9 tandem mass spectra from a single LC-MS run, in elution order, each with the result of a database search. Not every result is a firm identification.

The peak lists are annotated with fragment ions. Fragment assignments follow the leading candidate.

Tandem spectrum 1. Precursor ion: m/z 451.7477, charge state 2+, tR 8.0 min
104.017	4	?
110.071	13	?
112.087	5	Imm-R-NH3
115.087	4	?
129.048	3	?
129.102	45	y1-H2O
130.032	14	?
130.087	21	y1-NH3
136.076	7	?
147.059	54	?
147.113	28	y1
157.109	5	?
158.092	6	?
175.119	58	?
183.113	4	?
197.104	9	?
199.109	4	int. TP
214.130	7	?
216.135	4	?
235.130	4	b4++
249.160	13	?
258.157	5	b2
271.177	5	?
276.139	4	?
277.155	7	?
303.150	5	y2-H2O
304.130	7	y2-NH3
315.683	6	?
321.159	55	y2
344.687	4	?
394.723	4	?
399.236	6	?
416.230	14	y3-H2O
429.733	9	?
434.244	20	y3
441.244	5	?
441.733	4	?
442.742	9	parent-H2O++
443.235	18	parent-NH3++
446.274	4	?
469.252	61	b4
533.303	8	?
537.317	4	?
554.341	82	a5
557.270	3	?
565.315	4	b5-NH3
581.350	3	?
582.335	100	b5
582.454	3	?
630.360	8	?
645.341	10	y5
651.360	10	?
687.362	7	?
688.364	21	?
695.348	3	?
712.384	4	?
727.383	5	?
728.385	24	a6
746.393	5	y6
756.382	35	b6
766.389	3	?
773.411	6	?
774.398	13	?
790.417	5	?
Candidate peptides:
1. RTPNIC[Propionamide]K | fairly confident, 90%

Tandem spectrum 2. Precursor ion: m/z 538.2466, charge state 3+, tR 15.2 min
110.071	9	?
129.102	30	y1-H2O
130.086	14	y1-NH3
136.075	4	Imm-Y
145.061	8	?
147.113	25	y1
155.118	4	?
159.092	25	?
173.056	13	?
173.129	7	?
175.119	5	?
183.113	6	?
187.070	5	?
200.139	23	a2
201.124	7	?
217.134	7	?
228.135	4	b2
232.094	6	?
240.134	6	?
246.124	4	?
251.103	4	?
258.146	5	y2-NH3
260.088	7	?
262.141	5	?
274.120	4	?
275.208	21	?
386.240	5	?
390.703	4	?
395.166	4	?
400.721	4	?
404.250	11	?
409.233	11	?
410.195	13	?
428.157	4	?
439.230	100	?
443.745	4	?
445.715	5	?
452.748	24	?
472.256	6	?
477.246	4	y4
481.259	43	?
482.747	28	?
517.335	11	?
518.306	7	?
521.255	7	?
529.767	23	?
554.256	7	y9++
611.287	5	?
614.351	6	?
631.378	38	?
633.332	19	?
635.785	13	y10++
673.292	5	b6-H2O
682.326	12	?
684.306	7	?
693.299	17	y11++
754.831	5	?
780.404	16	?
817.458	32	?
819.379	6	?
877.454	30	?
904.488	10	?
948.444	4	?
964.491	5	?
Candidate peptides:
1. NLDYGQC[Propionamide]RDMAQK | doubtful, 35%

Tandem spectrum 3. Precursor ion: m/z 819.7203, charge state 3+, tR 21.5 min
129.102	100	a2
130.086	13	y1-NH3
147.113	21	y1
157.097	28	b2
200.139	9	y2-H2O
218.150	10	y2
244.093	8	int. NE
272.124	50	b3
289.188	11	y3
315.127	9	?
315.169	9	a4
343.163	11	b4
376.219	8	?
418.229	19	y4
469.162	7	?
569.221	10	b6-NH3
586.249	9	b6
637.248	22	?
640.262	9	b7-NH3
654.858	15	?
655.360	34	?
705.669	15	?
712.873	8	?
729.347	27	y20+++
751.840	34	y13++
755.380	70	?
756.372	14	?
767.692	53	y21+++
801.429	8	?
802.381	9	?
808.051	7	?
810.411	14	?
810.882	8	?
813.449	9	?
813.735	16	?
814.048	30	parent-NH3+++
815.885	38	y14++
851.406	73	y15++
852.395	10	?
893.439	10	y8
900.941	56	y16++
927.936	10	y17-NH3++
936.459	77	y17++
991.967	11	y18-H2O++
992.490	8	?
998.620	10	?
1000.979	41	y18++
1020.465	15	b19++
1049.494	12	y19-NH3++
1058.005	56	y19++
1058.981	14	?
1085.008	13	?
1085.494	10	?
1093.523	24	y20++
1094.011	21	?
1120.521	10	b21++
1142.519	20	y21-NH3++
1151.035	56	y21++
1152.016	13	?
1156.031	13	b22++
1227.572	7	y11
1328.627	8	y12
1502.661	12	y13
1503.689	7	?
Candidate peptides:
1. GVDANEAVAKC[Propionamide]TGNYGRFDEAAK | fairly confident, 90%

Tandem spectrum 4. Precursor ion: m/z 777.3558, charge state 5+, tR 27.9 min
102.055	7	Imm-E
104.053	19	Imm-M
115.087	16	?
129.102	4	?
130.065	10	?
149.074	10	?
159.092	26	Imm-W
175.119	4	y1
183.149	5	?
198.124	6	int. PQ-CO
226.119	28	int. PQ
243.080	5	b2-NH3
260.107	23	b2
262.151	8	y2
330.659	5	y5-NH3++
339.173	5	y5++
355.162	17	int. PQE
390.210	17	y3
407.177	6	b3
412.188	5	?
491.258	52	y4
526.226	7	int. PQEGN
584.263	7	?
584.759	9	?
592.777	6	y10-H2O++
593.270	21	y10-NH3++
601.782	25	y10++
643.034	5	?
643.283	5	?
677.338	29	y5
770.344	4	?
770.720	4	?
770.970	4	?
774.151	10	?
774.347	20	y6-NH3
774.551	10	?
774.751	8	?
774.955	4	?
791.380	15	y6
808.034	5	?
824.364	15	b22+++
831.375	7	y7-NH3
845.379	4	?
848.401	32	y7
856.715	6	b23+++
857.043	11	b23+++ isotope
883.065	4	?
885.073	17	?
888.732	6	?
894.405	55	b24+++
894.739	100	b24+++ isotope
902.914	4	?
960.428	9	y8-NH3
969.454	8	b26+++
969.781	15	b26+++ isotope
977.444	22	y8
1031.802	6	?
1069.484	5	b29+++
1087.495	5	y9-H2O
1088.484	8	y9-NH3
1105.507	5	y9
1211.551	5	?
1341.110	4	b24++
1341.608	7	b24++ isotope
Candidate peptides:
1. MQFT[Dehydrated]HEIEQM[Oxidation]CCVKKGCNHGPAPIPQEGNWTQSR | doubtful, 15%
2. MQFTHEIE[Dehydrated]QM[Oxidation]CCVKKGCNHGPAPIPQEGNWTQSR | doubtful, 10%
3. MQFTHE[Dehydrated]IEQM[Oxidation]CCVKKGCNHGPAPIPQEGNWTQSR | doubtful, 10%
The peaks do not settle the modification site.

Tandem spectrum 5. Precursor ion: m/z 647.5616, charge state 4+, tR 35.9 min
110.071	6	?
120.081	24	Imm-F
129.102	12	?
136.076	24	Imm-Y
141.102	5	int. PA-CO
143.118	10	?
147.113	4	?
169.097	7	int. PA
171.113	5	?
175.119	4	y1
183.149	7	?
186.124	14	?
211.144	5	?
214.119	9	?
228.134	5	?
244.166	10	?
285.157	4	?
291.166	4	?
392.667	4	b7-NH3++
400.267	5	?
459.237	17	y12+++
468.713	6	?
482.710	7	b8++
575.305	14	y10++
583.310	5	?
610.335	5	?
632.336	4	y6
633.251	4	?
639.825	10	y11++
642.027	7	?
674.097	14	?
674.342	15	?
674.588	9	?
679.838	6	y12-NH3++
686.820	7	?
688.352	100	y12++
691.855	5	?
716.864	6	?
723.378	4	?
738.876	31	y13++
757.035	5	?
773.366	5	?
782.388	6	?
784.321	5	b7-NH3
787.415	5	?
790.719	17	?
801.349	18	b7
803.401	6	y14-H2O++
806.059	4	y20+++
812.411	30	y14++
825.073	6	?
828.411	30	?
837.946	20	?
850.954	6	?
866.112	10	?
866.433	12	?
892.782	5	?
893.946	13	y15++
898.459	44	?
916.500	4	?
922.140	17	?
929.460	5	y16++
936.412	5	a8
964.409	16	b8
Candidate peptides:
1. NGC[Propionamide]RMPAYFTPEFVRDEIASGR | leaning, 70%

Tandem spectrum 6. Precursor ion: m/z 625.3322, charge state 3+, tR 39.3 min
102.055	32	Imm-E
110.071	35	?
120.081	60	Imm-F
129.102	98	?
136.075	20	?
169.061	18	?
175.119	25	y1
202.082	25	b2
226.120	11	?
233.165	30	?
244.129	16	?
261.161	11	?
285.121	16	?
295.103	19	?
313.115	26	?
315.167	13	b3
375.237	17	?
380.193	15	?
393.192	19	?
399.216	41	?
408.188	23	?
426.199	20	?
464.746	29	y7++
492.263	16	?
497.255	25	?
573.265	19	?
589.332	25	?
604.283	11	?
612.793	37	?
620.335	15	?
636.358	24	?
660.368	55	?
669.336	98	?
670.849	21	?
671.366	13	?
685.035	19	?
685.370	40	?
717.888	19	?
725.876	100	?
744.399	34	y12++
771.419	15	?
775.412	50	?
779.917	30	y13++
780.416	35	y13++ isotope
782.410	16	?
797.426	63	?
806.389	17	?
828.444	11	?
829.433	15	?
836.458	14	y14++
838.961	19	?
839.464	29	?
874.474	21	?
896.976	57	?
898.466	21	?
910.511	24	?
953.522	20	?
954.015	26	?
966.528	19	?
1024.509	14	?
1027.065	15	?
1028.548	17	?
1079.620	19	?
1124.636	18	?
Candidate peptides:
1. SNLAFALIDLPEEERR picked at isotope +1 | leaning, 75%

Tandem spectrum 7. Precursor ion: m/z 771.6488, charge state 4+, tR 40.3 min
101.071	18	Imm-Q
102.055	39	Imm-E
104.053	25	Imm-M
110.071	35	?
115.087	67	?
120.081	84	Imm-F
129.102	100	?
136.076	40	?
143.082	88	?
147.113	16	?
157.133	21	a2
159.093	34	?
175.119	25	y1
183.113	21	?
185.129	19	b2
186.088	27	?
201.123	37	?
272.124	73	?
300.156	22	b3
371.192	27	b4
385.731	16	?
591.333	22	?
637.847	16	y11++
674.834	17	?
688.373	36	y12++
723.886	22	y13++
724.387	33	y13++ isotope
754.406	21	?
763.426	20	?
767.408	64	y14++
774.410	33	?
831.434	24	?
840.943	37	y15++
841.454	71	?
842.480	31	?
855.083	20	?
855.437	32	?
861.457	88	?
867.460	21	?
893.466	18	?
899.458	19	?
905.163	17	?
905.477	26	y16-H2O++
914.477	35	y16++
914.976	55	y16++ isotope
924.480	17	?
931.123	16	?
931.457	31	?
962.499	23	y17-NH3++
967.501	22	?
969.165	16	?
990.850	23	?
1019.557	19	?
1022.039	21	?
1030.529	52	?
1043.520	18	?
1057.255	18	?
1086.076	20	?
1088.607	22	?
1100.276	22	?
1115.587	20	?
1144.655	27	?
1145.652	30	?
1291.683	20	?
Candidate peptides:
1. IADAMPEGKQTLFFSATMSPEISRLVSR picked at isotope +1 | leaning, 75%
2. IADAMPEGKQ[Deamidated]TLFFSATMSPEISRLVSR | doubtful, 15%
Either deamidation, or the instrument picked a heavier isotope.

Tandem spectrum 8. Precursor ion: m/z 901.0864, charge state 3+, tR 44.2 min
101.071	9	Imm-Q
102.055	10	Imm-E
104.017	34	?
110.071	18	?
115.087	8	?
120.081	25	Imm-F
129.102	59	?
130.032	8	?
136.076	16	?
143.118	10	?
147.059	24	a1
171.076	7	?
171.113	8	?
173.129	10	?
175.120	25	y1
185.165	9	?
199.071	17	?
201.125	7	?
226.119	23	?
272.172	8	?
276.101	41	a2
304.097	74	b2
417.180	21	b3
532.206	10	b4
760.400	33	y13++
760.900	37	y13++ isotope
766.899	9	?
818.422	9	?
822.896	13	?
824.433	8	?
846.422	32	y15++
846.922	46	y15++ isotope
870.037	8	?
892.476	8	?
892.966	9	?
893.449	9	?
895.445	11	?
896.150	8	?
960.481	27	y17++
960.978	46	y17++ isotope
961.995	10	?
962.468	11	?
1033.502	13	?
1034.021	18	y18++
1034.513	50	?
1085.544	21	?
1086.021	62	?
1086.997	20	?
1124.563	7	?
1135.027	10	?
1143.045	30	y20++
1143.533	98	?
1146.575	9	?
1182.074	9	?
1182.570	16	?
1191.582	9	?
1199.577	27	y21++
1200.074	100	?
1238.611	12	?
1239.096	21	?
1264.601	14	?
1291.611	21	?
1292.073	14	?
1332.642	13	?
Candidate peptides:
1. C[Propionamide]ELDCFDLGDQANATRNMMTLIR | tentative, 40%

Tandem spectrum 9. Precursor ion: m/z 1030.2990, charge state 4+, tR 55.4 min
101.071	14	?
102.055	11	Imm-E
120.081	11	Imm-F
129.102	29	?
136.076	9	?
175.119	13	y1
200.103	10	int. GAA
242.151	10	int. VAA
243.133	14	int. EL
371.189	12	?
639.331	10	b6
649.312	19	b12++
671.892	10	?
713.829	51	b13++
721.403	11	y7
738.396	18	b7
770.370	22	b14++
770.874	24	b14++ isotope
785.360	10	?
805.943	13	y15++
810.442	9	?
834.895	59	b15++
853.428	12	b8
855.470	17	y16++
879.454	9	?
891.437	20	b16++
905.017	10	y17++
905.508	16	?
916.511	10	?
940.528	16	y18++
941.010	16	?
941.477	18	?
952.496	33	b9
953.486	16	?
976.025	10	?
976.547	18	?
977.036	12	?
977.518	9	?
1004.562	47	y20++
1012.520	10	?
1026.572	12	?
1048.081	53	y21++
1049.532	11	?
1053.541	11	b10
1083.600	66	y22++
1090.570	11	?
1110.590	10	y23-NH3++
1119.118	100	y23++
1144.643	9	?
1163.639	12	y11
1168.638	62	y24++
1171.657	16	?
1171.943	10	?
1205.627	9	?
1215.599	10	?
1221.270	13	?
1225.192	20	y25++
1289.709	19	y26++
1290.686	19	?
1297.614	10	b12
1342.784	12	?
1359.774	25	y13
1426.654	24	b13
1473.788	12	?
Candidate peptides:
1. SVLAHMVDVTDEELELVAASGAAVVHNPVSNLKLASGFAR picked at isotope +1 | leaning, 75%
2. AVLAHM[Oxidation]VDVTDEELELVAASGAAVVHNPVSNLKLASGFAR picked at isotope +1 | doubtful, 25%
Different peptides fit this precursor.

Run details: Source organism: Akkermansia muciniphila ATCC BAA-835. The sample: strain: MucT (ATCC BAA-835); material: cells; medium: basal medium; treatment: vehicle control; time: 12 h. Proteolysis was carried out with trypsin. Fragmentation: HCD; instrument: Orbitrap Exploris 480.